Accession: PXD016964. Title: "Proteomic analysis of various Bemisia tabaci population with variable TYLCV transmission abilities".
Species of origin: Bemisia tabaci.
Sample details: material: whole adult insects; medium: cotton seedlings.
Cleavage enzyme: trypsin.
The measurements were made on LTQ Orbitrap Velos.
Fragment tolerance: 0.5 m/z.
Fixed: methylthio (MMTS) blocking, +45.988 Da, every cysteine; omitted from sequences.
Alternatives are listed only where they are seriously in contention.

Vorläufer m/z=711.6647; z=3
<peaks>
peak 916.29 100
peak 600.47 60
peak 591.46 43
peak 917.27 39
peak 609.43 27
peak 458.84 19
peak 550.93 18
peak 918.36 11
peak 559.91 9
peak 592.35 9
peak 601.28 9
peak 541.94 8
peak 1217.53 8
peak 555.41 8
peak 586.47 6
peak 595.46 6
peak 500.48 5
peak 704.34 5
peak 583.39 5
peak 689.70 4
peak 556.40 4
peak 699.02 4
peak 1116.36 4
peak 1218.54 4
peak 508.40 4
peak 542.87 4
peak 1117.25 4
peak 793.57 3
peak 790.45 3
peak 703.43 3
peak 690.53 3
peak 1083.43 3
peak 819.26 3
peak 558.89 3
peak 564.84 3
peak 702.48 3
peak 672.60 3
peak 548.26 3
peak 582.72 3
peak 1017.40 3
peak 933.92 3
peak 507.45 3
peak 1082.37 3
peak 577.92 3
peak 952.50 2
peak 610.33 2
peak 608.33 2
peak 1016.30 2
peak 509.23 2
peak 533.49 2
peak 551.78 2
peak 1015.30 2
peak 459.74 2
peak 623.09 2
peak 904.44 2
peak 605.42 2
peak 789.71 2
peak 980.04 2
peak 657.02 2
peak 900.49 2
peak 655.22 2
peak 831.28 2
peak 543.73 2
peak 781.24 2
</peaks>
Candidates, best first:
1) LRNDFNASVTVPDCPGPER - 99%
Molecular formula: C89H141N27O30S2 | Calculated mass: 2131.9779 Da | Error: -2.6 ppm | Bond coverage: 8 of 18 | From protein: K Homology domain-containing protein (BEMITA_LOCUS12439, A0A9P0AMS1) | Measured neutral mass: 2131.972 Da | Order taken from the database: L1-A7, C14-E18
Annotation: 916.29 y8+, 600.47 b11-H2O++, 917.27 y8+ iso1, 609.43 b11++, 458.84 y8++, 550.93 b10-H2O++, 559.91 b10++, 1217.53 b11+, 704.34 y6+, 1116.36 y10+, 1218.54 b11+ iso1, 819.26 y7+, 1017.40 b9+, 608.33 y11++, 1015.30 y9+, 980.04 b18++, 831.28 b7+